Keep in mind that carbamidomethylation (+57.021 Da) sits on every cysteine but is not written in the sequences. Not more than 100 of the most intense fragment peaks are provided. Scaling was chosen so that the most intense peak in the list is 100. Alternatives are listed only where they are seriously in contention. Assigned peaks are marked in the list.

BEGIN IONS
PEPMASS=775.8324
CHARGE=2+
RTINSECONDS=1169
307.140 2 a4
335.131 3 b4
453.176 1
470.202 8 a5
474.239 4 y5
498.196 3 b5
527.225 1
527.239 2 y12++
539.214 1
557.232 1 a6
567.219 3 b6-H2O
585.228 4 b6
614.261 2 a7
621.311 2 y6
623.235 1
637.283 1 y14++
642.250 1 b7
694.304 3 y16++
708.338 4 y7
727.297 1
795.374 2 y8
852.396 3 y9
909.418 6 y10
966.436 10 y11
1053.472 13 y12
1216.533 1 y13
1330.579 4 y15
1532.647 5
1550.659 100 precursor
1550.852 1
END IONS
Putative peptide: YGGGYSGGGSSFGGGQR - 99%
Modifications: none
Chemical formula: C65H91N21O24
Precursor error: -2.8 ppm
From protein: Single-stranded DNA-binding protein (ssb, Q9A894)
Residues: 131-147
Taxon: Caulobacter vibrioides
Neutral mass: 1549.650 Da
Peptide ends: one end was not made by the enzyme
Order not fixed by the main ion series: G13-R17

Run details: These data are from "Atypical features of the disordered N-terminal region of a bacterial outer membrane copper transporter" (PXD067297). The sample analysed here came from Caulobacter vibrioides NA1000. Digestion was done with trypsin. The data come from timsTOF Pro.